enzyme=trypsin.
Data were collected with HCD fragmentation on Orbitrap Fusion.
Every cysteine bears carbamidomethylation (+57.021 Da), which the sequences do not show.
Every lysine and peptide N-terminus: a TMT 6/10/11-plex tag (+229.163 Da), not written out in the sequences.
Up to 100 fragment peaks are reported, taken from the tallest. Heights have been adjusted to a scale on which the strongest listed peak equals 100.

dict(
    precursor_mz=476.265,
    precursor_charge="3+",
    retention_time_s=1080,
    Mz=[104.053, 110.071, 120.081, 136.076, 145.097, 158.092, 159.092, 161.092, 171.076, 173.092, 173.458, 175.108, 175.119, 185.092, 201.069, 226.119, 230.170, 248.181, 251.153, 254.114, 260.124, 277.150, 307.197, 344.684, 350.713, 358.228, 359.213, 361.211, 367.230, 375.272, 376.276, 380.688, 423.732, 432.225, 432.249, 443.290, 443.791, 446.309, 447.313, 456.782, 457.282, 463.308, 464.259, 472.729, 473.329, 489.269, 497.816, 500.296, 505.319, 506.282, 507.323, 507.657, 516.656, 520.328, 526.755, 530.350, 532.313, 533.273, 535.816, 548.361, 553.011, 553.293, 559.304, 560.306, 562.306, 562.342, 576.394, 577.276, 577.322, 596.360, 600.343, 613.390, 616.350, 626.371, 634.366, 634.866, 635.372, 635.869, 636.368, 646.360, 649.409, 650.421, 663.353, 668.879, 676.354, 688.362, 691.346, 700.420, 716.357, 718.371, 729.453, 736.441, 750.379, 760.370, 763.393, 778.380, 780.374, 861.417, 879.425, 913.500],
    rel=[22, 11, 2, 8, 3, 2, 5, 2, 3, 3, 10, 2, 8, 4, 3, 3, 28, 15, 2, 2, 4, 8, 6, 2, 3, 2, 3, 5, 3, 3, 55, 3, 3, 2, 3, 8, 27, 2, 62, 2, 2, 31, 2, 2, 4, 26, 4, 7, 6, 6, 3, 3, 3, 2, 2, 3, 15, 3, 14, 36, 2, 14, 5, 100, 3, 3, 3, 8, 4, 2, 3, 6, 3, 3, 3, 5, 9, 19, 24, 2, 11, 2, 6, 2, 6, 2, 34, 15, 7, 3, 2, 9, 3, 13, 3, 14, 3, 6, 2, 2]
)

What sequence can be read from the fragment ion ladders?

From precursor m/z 476.265 and charge 3+, the neutral mass comes to 1425.773 Da.

y ions, from the C-terminus, starting at water plus a proton (19.018):
y1 376.276: +357.258 = K(+229.16)
y2 447.313: +71.037 = A
y3 548.361: +101.048 = T
y4 649.409: +101.048 = T
y5 736.441: +87.032 = S
Last y ion to MH+: 690.34 = a gap (residues unknown)

b series, N-terminal end first, starting from the mass of a proton (1.007):
b1 361.211: +360.204 = M with the terminal +229.16
b2 432.249: +71.038 = A
b3 489.269: +57.020 = G
b4 560.306: +71.037 = A
b5 691.346: +131.040 = M
b6 778.380: +87.034 = S
b7 879.425: +101.045 = T
Remainder from the last b ion to MH+ minus water: 529.34 = a gap (residues unknown)

MAGAMSTTAK matches; calculated mass 1425.773 Da.

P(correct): 99%
Explained peaks:
b4	560.306
y2	447.313
y1	376.276
y3	548.361
b5	691.346
whole tag	230.170
b3	489.269
imm. M	104.053
a4	532.313
b6	778.380
b6-H2O	760.370
y4	649.409
y5	736.441
b7-H2O	861.417
a5	663.353
b1	361.211
int TA	173.092
b2	432.249
int TA-CO	145.097
a6	750.379
y3-H2O	530.350
b7	879.425